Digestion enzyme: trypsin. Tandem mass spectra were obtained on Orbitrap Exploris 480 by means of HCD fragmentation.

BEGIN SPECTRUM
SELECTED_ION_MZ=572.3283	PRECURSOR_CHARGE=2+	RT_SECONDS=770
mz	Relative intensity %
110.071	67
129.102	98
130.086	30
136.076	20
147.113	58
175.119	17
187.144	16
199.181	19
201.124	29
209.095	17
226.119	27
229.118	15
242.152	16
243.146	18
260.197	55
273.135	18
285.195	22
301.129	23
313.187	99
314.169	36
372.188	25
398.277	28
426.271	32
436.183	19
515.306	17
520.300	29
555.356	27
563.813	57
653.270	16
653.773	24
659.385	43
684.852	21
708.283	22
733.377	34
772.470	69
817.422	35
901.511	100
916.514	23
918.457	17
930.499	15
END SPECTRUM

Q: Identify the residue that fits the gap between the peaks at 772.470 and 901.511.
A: The peaks are 129.041 apart, matching glutamate (E) with residue mass 129.043.

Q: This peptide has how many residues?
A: Its length is 10 residues.

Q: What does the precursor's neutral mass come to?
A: M = (m/z − 1.00728) × 2 = 1142.642 Da.

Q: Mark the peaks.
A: 175.119 is y(1), 226.119 is b(2)-NH3, 243.146 is b(2), 372.188 is b(3), 515.306 is y(9)^2, 563.813 is parent-NH3^2, 659.385 is y(6), 772.470 is y(7), 901.511 is y(8)

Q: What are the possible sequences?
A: NKELTQAALR, probability 99%